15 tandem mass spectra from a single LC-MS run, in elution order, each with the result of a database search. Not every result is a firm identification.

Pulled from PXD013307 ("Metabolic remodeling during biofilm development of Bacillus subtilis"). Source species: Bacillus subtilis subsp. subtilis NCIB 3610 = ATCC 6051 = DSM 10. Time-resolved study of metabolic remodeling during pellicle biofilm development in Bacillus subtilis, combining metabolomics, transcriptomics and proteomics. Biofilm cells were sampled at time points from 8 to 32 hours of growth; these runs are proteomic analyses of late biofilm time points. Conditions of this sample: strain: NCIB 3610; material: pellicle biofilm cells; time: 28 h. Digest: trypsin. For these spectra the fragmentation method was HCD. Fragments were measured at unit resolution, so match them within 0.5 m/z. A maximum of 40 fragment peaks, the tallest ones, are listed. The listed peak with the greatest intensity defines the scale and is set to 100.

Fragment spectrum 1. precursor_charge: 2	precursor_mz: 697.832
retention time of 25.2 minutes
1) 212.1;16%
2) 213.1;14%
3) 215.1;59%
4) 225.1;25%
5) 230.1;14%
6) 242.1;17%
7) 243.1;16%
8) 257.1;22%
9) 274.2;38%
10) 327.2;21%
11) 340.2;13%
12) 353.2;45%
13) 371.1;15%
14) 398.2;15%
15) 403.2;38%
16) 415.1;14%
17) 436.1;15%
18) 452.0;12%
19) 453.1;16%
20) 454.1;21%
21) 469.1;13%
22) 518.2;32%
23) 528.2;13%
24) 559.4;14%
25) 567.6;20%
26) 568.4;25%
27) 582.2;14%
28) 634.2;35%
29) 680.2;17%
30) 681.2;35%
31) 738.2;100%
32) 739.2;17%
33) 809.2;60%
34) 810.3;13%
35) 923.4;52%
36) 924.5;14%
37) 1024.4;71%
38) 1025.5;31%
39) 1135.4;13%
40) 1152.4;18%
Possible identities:
* ELQTNAGYDEVR	99%
Chemical formula: C58H91N17O23
Monoisotopic mass: 1393.6474 Da
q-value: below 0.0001
Protein: Threonine--tRNA ligase 2 (thrZ, P18256)
Protein positions: 285-296
Peak annotations:
738.2  y6
1024.4  y9
809.2  y7
215.1  a2
923.4  y8
353.2  b3-H2O
403.2  y3
274.2  y2
681.2  y5
518.2  y4
1025.5  y9+i
225.1  b2-H2O
257.1  y2-NH3
1152.4  y10
739.2  y6+i
243.1  b2
371.1  b3
924.5  y8+i
1135.4  y10-NH3
810.3  y7+i

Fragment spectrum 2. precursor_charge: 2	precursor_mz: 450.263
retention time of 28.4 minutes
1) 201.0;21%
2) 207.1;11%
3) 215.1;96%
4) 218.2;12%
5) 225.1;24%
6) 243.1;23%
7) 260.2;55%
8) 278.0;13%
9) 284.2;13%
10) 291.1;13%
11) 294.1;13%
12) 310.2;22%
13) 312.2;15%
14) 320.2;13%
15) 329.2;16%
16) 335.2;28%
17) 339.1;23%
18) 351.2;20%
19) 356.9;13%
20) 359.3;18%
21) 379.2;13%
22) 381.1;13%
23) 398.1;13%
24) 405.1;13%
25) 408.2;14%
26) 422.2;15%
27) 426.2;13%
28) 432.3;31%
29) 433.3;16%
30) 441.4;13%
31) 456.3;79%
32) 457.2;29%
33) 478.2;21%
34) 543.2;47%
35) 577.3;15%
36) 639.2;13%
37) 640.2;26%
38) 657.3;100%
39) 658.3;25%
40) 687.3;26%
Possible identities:
* ELNSPVLK	99%
Chemical formula: C40H70N10O13
Monoisotopic mass: 898.5124 Da
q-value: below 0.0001
Protein: Putative ATP-dependent helicase YeeB (yeeB, O34469)
Protein positions: 567-574
Peak annotations:
657.3  y6
215.1  a2
456.3  y4
260.2  y2
543.2  y5
457.2  y4+i
640.2  b6
658.3  y6+i
225.1  b2-H2O
243.1  b2
339.1  b3-H2O
359.3  y3
329.2  a3 or y6^2
441.4  precursor-H2O^2
426.2  b4-H2O

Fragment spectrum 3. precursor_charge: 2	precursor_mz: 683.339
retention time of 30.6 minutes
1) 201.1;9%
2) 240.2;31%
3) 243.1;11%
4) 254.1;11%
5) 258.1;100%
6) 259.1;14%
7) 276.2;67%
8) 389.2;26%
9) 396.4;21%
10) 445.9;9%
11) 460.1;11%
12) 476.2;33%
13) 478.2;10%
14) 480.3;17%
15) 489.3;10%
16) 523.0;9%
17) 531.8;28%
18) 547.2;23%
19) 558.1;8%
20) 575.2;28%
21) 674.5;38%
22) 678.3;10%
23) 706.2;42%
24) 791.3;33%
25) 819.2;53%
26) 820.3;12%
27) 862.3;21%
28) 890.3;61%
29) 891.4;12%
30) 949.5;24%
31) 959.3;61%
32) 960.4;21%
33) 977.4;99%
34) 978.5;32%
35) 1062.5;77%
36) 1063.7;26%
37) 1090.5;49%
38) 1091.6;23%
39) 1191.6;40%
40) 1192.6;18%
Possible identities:
* STDRDMIASLEK	99%
Chemical formula: C55H96N16O22S
Monoisotopic mass: 1364.6606 Da
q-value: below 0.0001
Protein: Pyruvate kinase (pyk, P80885)
Protein positions: 514-525
Peak annotations:
258.1  y2-H2O
977.4  b9
1062.5  y9
276.2  y2
959.3  b9-H2O
890.3  b8
819.2  b7
1090.5  b10
706.2  b6
674.5  precursor-H2O^2
791.3  y7
476.2  y4
978.5  b9+i
531.8  y9^2
575.2  b5
389.2  y3
1063.7  y9+i
547.2  y5
1091.6  b10+i
396.4  y7^2
891.4  b8+i
820.3  b7+i
460.1  b4
489.3  b9^2
678.3  a6
523.0  y9-H2O^2
445.9  b8^2
558.1  b5-NH3

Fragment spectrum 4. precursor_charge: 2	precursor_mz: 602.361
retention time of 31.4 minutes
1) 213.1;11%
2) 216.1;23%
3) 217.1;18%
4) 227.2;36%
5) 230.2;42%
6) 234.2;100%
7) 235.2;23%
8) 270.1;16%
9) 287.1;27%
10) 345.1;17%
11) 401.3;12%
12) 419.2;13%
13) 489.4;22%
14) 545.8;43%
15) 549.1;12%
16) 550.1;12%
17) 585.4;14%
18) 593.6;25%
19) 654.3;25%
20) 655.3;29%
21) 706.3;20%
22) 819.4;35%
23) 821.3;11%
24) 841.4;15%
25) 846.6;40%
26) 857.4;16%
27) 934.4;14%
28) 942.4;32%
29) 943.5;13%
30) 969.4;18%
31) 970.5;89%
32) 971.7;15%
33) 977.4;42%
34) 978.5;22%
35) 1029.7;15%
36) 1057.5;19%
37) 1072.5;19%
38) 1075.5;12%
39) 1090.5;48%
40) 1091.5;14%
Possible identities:
* ILMGGTLVSGKK	90%
Chemical formula: C53H98N14O15S
Monoisotopic mass: 1202.7057 Da
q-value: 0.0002
Protein: Uncharacterized lipoprotein YjhA (yjhA, O34725)
Protein positions: 154-165
Peak annotations:
1090.5  y11
545.8  y11^2
977.4  y10
846.6  y9
227.2  b2
593.6  precursor-H2O^2
489.4  y10^2
978.5  y10+i
1072.5  y11-H2O
1057.5  b11
1091.5  y11+i
419.2  y4
401.3  y4-H2O

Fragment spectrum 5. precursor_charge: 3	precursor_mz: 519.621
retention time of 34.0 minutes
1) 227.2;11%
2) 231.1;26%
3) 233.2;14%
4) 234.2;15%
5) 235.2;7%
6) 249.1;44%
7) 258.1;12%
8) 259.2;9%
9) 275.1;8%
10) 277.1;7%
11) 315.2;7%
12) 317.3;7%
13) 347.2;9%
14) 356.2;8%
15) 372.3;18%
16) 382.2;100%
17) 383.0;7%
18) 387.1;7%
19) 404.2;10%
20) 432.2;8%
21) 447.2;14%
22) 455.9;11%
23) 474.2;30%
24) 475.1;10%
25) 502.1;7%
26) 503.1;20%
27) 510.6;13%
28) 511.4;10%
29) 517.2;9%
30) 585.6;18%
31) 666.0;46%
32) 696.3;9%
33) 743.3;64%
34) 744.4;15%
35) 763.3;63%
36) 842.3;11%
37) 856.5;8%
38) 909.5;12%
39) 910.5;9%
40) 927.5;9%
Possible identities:
* ILC(+57.02)GGEALPETLKR	90%
Chemical formula: C67H117N19O21S
Monoisotopic mass: 1555.8392 Da
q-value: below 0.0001
Protein: Polyketide synthase PksJ (pksJ, P40806)
Protein positions: 1417-1430
Peak annotations:
743.3  y6
666.0  y12^2
372.3  y6^2 or y10^3
744.4  y6+i
227.2  b2
517.2  y4
927.5  y8
856.5  y7
387.1  b3

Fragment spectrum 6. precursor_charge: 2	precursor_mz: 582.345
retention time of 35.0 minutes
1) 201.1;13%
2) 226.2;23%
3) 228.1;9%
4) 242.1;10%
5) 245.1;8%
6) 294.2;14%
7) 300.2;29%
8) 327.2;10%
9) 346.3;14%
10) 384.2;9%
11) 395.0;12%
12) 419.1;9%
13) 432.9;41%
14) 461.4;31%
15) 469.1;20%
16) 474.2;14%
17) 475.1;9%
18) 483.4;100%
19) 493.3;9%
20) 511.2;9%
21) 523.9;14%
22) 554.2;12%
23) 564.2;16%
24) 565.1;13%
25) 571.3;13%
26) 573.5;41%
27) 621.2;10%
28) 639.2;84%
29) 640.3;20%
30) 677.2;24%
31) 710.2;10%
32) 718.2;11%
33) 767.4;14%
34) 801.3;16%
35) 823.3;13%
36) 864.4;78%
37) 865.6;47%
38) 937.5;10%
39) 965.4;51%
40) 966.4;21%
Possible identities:
* VVTPKPFTFK	99%
Chemical formula: C58H90N12O13
Monoisotopic mass: 1162.6750 Da
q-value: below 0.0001
Protein: Carboxylesterase (est, O32232)
Protein positions: 3-12
Peak annotations:
483.4  y8^2
639.2  y5
864.4  y7
965.4  y8
865.6  y7+i
432.9  y7^2
573.5  precursor-H2O^2
300.2  b3
966.4  y8+i
640.3  y5+i
767.4  y6
294.2  y2
384.2  y6^2

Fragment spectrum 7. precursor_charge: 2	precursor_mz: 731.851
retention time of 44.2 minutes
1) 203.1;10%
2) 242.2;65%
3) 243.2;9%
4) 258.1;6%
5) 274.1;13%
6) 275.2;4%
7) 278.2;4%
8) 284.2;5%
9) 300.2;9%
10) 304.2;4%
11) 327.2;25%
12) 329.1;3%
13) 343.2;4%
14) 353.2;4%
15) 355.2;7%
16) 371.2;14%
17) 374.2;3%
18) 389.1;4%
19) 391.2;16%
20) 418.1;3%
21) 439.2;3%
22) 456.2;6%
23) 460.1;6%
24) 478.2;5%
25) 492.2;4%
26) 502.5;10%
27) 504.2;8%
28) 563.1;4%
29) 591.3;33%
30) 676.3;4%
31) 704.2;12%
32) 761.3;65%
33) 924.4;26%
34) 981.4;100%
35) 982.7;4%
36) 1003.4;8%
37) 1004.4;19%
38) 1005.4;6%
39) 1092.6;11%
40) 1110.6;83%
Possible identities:
* MAAADPGELESIMK	90%
Chemical formula: C61H103N15O22S2
Monoisotopic mass: 1461.6844 Da
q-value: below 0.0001
Protein: Putative ATP-binding protein YdiF (ydiF, O05519)
Protein positions: 108-121
Peak annotations:
327.2  b4-H2O
391.2  y3
274.1  b3
203.1  b2
502.5  y9^2
1003.4  y9
460.1  b5
478.2  y4
278.2  y2
374.2  y3-NH3

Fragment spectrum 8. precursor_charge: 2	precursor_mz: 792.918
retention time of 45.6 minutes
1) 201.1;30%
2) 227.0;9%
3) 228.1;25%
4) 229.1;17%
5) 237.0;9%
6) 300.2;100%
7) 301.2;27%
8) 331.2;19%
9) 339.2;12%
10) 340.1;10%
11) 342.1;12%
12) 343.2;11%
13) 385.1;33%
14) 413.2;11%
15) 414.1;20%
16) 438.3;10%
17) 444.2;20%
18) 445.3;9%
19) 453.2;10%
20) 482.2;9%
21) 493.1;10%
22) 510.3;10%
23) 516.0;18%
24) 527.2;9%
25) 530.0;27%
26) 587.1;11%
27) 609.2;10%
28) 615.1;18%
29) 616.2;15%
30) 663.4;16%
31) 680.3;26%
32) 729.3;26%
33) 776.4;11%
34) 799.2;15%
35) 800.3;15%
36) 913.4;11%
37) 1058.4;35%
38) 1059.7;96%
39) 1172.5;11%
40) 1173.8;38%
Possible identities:
* IADINPEC(+57.02)EVIALK	90%
Chemical formula: C69H117N17O23S
Monoisotopic mass: 1583.8229 Da
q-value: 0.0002
Protein: tRNA threonylcarbamoyladenosine dehydratase (tcdA, O32037)
Protein positions: 85-98
Peak annotations:
300.2  b3
1058.4  y9
385.1  a4
530.0  y9^2
444.2  y4
331.2  y3
413.2  b4
1172.5  y10
913.4  b8
510.3  b5-NH3
527.2  b5

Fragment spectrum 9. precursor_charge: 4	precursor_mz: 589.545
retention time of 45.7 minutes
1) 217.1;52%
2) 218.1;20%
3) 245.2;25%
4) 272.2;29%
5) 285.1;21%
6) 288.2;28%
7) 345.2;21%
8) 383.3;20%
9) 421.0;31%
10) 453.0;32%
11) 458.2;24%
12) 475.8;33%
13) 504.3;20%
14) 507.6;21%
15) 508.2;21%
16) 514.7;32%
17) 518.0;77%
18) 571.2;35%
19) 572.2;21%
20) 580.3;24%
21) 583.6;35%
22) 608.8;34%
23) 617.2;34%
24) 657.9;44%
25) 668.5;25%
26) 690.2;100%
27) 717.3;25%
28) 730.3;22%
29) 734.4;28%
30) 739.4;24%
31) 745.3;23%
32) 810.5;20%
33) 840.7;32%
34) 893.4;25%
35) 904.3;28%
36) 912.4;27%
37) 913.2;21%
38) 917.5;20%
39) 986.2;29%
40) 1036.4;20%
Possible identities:
* TGEPFGFM(+15.99)HYGVKPDIITMAK	50%
* TGEPFGFMHYGVKPDIITM(+15.99)AK	40%
Protein: Uncharacterized aminotransferase YhxA (yhxA, P33189)
Protein positions: 263-283
Peak annotations for the leading candidate:
690.2  y18^3
657.9  y17^3
571.2  b6-H2O
608.8  y16^3
840.7  b15^2
986.2  y17^2
288.2  b3
734.4  b13^2
912.4  y16^2
668.5  y12^2
504.3  a5
810.5  y14^2

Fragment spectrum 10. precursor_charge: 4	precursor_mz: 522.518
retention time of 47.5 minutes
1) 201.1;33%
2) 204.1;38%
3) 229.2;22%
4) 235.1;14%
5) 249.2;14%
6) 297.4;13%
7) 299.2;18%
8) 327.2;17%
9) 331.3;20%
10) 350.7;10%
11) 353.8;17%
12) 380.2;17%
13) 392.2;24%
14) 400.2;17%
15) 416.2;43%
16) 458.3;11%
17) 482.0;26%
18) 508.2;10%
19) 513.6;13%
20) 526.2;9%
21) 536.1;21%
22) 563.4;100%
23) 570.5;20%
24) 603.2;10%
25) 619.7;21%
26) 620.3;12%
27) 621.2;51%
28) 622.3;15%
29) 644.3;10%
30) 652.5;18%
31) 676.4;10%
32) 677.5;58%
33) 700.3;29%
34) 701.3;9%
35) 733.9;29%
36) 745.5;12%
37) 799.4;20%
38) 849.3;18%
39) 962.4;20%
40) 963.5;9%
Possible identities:
* LKTDYIDLYYVHFPDGK	99%
Chemical formula: C100H143N21O28
Monoisotopic mass: 2086.0411 Da
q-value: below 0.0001
Protein: Uncharacterized oxidoreductase YccK (yccK, P46905)
Protein positions: 116-132
Peak annotations:
677.5  y11^2
621.2  b5
416.2  y4
204.1  y2
700.3  y6
733.9  y12^2
482.0  b8^2 or y8^2
619.7  y10^2
962.4  y8 or b8
799.4  y7
849.3  b7
400.2  y7^2
622.3  b5+i
458.3  b4
350.7  y6^2
603.2  b5-H2O
701.3  y6+i

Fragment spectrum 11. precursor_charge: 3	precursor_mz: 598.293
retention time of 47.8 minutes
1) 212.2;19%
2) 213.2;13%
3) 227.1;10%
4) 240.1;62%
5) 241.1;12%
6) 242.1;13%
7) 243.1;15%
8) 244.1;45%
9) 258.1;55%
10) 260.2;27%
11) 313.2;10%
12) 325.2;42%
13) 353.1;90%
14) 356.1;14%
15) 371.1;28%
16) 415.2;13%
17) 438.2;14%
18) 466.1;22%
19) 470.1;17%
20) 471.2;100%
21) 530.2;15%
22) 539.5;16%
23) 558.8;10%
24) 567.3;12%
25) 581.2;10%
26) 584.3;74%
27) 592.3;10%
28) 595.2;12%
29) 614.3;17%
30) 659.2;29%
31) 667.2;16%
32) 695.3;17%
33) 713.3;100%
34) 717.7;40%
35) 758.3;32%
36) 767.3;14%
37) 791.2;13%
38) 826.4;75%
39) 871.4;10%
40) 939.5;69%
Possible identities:
* VLFMDQGMIVEDGNPK	99%
Chemical formula: C78H125N19O25S2
Monoisotopic mass: 1791.8535 Da
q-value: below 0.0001
Protein: Arginine transport ATP-binding protein ArtM (artM, P54537)
Protein positions: 206-221
Peak annotations:
244.1  y2
717.7  y13^2
758.3  y7
659.2  y6
530.2  y5 or y10^2
791.2  y14^2 or b7
415.2  y4
592.3  precursor-H2O^3
227.1  y2-NH3
558.8  b10-H2O^2
871.4  y8

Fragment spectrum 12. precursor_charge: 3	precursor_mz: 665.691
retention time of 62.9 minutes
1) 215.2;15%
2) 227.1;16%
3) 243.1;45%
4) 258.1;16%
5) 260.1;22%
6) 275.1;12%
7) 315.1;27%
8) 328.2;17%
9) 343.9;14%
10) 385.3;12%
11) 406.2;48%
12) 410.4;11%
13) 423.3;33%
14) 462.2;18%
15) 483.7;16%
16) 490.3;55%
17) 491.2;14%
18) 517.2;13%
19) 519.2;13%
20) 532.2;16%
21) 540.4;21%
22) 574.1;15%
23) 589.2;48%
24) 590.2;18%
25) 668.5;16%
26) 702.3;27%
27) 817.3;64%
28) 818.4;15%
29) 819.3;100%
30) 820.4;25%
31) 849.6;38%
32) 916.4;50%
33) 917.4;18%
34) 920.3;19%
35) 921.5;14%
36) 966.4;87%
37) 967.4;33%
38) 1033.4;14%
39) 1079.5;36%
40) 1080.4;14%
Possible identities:
* RFLDATDFIVDLVSQQK	99%
Chemical formula: C90H143N23O28
Monoisotopic mass: 1994.0473 Da
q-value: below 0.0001
Protein: Antilisterial bacteriocin subtilosin biosynthesis protein AlbE (albE, P71007)
Protein positions: 165-181
Peak annotations:
819.3  b7
966.4  b8
817.3  y7
490.3  y4
916.4  y8
589.2  y5
1079.5  b9
967.4  b8+i
702.3  y6
820.4  b7+i
540.4  b9^2
920.3  y16^2
917.4  y8+i
590.2  y5+i
483.7  b8^2
532.2  b4
258.1  y2-NH3
818.4  y7+i
1080.4  b9+i
491.2  y4+i
275.1  y2
410.4  b7^2

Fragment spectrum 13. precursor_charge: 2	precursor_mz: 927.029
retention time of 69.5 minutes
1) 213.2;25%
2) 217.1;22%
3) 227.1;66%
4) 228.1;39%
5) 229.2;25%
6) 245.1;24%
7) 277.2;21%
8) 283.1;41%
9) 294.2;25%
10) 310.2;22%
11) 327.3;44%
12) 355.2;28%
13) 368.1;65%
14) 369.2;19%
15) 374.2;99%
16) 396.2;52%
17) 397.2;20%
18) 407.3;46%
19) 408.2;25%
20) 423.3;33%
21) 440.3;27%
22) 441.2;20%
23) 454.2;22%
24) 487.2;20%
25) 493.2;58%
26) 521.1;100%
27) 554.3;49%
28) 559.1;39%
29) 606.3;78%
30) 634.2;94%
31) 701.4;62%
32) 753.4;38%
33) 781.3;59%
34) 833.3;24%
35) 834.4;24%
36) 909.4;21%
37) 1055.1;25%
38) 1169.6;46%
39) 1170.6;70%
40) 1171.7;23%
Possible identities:
* QVVILMPLLEGLDGVEK	85%
Chemical formula: C84H145N19O25S
Monoisotopic mass: 1852.0380 Da
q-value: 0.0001
Protein: Tyrosine--tRNA ligase 2 (tyrS2, P25151)
Protein positions: 226-242
Peak annotations:
1169.6  y11
327.3  b3
423.3  b4-NH3
440.3  b4
310.2  b3-NH3

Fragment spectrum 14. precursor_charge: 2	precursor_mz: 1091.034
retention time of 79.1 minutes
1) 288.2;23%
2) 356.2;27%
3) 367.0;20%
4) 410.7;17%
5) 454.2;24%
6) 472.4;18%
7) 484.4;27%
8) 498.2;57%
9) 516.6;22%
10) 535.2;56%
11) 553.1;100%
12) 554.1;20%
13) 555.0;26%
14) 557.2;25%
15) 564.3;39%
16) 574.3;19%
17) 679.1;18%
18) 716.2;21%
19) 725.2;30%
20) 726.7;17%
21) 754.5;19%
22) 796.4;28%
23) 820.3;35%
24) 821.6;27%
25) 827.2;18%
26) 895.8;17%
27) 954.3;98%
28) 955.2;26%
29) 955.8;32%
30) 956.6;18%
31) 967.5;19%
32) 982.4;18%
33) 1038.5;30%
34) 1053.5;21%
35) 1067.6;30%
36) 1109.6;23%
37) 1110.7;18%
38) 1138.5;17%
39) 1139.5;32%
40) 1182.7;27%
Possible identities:
* ENGC(+57.02)DIYFEASVAGGIPILR	90%
Chemical formula: C96H149N25O31S
Monoisotopic mass: 2180.0572 Da
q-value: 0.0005
Protein: Homoserine dehydrogenase (hom, P19582)
Protein positions: 121-140
Peak annotations:
498.2  y4
725.2  y7
796.4  y8
1182.7  y12
288.2  y2
1053.5  y11
982.4  y10 or b8-NH3

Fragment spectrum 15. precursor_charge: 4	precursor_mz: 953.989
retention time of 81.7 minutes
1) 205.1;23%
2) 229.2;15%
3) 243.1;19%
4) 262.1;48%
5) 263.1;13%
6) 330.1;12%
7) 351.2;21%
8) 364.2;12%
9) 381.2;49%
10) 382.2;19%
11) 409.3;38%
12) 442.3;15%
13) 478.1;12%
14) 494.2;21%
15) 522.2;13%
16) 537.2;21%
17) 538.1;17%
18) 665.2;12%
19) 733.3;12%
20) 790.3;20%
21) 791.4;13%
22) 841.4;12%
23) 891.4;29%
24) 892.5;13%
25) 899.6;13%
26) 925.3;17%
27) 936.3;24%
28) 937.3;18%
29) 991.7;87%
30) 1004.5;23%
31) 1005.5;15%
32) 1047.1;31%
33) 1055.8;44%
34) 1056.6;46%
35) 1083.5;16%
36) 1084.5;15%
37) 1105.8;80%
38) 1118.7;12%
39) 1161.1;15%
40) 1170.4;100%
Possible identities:
* DSQM(+15.99)EVNDLLQLVAHTISNQVTNEIITSTGGDLLK	60%
Peak annotations:
891.4  y9
1004.5  y10
790.3  y8
243.1  y2-NH3
1005.5  y10+i
892.5  y9+i
478.1  b4